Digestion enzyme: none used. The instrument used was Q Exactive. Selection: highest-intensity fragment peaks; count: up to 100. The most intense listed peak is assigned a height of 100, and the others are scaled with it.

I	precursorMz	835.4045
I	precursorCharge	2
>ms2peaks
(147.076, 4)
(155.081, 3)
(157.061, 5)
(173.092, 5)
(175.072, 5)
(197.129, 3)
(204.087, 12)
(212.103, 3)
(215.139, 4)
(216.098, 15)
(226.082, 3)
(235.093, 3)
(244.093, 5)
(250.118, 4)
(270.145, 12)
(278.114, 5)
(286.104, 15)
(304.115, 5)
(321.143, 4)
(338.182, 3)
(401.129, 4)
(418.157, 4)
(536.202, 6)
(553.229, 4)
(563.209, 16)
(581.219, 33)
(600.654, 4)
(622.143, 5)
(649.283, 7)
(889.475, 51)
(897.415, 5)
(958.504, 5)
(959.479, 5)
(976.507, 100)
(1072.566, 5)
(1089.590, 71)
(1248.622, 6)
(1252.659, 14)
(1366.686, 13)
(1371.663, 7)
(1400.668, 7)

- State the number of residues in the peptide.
  It contains 15 residues.

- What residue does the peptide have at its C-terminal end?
  Serine (S).

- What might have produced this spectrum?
  SSENYISPRTLTSQS
Conf.: 0.99
Competing matches: -

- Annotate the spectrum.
  147.08 -> a2 | 157.06 -> b2-H2O | 175.07 -> b2 | 197.13 -> internal TL-H2O | 215.14 -> internal TL | 216.10 -> y2-H2O | 226.08 -> internal EN-H2O | 244.09 -> internal EN | 250.12 -> internal NY-CO | 278.11 -> internal NY | 286.10 -> b3-H2O | 304.12 -> b3 | 321.14 -> y3 | 401.13 -> b4-NH3 | 418.16 -> b4 | 553.23 -> a5 | 563.21 -> b5-H2O | 581.22 -> b5 | 889.48 -> y8 | 958.50 -> y9-H2O | 959.48 -> y9-NH3 | 976.51 -> y9 | 1072.57 -> y10-NH3 | 1089.59 -> y10 | 1248.62 -> b11 | 1252.66 -> y11 | 1366.69 -> y12

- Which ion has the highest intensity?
  That peak, m/z 976.507, is y9: the last 9 residues (SPRTLTSQS), charge 1+.

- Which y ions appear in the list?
  y3, y8, y9, y10, y11 and y12.